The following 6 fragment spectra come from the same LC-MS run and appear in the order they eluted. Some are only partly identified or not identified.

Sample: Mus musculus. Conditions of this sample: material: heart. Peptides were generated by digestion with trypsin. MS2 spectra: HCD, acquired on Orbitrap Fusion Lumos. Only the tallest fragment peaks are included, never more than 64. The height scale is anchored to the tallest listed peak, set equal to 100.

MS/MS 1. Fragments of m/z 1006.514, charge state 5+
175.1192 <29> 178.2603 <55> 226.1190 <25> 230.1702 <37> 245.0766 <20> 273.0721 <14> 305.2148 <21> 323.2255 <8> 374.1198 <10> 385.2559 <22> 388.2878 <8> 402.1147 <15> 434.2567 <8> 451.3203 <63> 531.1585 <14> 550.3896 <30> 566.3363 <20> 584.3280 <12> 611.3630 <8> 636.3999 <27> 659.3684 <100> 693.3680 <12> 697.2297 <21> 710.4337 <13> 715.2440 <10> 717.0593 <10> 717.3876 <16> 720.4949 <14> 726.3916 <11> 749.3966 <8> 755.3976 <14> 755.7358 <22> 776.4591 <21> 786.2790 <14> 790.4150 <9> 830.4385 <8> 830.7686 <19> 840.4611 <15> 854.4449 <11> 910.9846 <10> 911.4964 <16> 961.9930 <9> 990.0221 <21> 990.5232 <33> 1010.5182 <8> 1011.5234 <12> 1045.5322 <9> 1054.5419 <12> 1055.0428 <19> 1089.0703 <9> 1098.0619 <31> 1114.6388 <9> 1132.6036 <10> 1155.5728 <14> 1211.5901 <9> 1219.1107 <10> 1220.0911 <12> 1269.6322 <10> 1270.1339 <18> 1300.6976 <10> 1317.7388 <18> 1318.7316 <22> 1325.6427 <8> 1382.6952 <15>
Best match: (tmtpro)-EK(tmtpro)EGDC(cam)K(tmtpro)GC(cam)TVSPQVEDSEGTIQFDGEGYALVSRPIR selected as M+2
Estimated probability: 0.85
Runners-up: (tmtpro)-EK(tmtpro)EGDC(cam)K(tmtpro)GC(cam)TVSPQ(deam)VEDSEGTIQFDGEGYALVSRPIR selected as M+1 (0.15)
Interpreted peaks for the first candidate:
175.12	y1
226.12	PQ internal
245.08	ED internal
305.21	intact tag
385.26	y3
434.26	b1
566.34	y10++
584.33	b5++
611.36	y5-NH3
659.37	y12++
693.37	b10+++
710.43	y6-NH3
726.39	b11+++
755.40	b12+++
755.74	b12+++ iso1
790.42	y14++
830.44	b14+++
830.77	b14+++ iso1
854.44	y15++
910.98	y16++
990.02	y18++
990.52	y18++ iso1
1045.53	y19-H2O++
1054.54	y19++
1055.04	y19++ iso1
1089.07	b11++
1098.06	y20++
1114.64	y10-NH3
1132.60	b12++
1155.57	y21++
1211.59	y22-NH3++
1220.09	y22++
1269.63	y23++
1270.13	y23++ iso1
1300.70	y12-NH3
1317.74	y12
1318.73	y12 iso1
1325.64	y33+++

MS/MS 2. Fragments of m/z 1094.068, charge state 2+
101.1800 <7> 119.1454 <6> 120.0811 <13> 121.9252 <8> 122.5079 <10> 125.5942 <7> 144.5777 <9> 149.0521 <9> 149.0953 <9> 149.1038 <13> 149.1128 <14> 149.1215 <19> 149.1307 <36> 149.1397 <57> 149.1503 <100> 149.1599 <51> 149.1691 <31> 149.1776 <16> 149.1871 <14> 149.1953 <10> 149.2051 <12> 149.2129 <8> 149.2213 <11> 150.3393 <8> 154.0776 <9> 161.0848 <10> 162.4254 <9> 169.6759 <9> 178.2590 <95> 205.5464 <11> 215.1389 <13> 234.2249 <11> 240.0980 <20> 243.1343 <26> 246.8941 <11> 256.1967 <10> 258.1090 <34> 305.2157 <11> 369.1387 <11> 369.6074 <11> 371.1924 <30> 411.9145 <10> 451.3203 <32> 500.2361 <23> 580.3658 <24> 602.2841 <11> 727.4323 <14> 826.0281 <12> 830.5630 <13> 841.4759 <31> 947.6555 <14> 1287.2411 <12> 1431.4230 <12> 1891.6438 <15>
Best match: LEQELFSGGNTGINFEK(tmtpro)
Estimated probability: 0.90
Interpreted peaks:
120.08	immonium F
215.14	a2
243.13	b2
305.22	intact tag
371.19	b3
451.32	y1
500.24	b4
580.37	y2
727.43	y3
841.48	y4

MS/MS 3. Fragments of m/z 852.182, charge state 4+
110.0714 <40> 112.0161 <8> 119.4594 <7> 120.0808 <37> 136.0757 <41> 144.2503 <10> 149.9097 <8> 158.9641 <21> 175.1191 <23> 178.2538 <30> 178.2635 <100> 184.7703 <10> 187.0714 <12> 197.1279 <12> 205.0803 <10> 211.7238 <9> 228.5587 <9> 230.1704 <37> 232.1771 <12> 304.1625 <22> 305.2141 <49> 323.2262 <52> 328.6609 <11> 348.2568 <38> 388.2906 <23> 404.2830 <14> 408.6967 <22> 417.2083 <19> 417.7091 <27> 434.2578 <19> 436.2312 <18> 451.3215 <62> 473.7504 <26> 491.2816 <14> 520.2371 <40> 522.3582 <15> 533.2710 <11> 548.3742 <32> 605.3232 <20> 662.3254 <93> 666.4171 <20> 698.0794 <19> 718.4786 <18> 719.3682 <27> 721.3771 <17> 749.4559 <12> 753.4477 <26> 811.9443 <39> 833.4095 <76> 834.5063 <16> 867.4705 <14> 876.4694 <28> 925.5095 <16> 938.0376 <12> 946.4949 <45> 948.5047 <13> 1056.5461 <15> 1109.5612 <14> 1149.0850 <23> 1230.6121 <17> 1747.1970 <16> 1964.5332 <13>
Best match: (tmtpro)-EGGGNNLYGEEMVQALEQLK(tmtpro)DSEER selected as M+2
Estimated probability: 0.75
Runners-up: (tmtpro)-EGGGNNLYGEEMVQALEQ(deam)LK(tmtpro)DSEER selected as M+1 (0.10)
Interpreted peaks for the first candidate:
136.08	immonium Y
175.12	y1
304.16	y2
305.21	intact tag
434.26	b1
491.28	b2
520.24	y4
605.32	b4
719.37	b5
833.41	b6
946.49	b7
1109.56	b8

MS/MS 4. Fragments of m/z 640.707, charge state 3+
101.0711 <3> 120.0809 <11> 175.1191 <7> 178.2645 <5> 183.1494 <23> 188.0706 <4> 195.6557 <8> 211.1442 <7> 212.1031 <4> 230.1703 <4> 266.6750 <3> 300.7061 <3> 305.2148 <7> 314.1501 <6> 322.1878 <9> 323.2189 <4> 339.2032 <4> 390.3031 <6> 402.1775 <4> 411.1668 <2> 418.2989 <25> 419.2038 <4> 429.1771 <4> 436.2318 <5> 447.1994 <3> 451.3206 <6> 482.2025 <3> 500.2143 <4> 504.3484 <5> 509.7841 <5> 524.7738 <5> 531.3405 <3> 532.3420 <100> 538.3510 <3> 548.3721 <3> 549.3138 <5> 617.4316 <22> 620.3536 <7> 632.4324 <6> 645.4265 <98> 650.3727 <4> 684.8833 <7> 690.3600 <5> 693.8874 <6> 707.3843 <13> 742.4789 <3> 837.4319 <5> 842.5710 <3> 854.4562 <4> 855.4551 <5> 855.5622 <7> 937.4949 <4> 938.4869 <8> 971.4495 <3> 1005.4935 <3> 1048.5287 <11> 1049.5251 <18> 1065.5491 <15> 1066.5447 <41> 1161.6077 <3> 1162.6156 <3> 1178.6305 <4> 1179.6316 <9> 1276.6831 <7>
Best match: (tmtpro)-INLPIQT(-h2o)FSALNFR
Estimated probability: 0.90
Interpreted peaks:
101.07	immonium Q
120.08	immonium F
175.12	y1
183.15	LP-CO internal
211.14	LP internal
212.10	QT(-h2o) internal
305.21	intact tag
322.19	y2
339.20	PIQ internal
390.30	a1
418.30	b1
419.20	y3-NH3
436.23	y3
504.35	a2
532.34	b2
549.31	y4
617.43	a3
620.35	y5
645.43	b3
690.36	y6-NH3
707.38	y6
742.48	b4
837.43	y7-NH3
854.46	y7
855.56	b5
937.49	y8
1048.53	y9-NH3
1065.55	y9
1161.61	y10-NH3
1162.62	y10-NH3 iso1
1178.63	y10

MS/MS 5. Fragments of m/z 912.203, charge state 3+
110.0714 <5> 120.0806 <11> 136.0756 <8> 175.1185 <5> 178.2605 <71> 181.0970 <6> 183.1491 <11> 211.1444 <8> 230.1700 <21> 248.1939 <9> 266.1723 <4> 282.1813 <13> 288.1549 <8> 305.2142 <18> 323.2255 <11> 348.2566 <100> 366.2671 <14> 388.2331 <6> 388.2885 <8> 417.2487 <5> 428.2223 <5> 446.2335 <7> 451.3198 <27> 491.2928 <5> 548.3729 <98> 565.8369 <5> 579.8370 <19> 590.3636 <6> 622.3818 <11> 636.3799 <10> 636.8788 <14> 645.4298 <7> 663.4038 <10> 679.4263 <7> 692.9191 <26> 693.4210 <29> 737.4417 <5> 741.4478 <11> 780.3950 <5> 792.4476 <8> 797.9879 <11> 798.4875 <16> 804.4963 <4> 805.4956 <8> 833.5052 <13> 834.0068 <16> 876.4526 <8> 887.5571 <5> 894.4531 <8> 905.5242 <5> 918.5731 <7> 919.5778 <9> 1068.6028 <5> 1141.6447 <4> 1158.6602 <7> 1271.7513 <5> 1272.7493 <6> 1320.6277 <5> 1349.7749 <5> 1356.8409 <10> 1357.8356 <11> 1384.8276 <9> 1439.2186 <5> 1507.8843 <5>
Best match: (tmtpro)-MLRPLNELLPLAYIEDPK(tmtpro) selected as M+1
Estimated probability: 0.99
Interpreted peaks:
136.08	immonium Y
266.17	y2-NH3++
282.18	PLA internal
305.21	intact tag
451.32	y1
548.37	y2
579.84	b7++
636.38	b8++
636.88	b8++ iso1
663.40	y3
692.92	b9++
693.42	b9++ iso1
741.45	b10++
792.45	y4
797.99	b11++
798.49	b11++ iso1
833.51	b12++
834.01	b12++ iso1
905.52	y5
1068.60	y6
1141.64	b7-NH3
1158.66	b7
1271.75	b8
1272.75	b8 iso1
1349.77	y9
1356.84	a9
1357.84	a9 iso1
1384.83	b9

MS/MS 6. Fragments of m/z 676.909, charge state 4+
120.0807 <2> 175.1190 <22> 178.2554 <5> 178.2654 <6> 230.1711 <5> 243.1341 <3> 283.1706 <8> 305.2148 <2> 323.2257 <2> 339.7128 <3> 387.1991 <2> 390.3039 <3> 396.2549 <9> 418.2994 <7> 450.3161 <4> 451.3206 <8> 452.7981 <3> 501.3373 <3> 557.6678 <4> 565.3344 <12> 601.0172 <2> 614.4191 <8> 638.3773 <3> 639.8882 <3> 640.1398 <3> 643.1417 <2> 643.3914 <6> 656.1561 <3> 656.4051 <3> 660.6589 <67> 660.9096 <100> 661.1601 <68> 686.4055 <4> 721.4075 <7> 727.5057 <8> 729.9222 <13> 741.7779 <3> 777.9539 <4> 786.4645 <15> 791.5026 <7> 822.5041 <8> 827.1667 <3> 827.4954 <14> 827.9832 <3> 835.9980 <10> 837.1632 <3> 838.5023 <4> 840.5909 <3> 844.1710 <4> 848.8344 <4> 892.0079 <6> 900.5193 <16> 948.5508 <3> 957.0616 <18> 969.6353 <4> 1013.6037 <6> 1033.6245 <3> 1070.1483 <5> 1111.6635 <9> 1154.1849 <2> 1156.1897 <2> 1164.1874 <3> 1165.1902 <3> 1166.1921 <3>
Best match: (tmtpro)-LM(ox)LLLEVISGERLPK(tmtpro)PDR selected as M+1
Estimated probability: 0.98
Interpreted peaks:
175.12	y1
305.21	intact tag
387.20	y3
390.30	a1
418.30	b1
501.34	b2-CH4SO
557.67	y12+++
565.33	b2
614.42	b3-CH4SO
638.38	y14+++
660.66	prec-CH4SO++++
660.91	prec-CH4SO++++ iso1
661.16	prec-CH4SO++++ iso2
686.41	y9++
721.41	y10-NH3++
727.51	b4-CH4SO
729.92	y10++
777.95	y11-NH3++
786.46	y11++
791.50	b4
836.00	y12++
840.59	b5-CH4SO
892.01	y13-NH3++
900.52	y13++
948.55	y14-NH3++
957.06	y14++
969.64	b6-CH4SO
1013.60	y15++
1033.62	b6
1070.15	y16++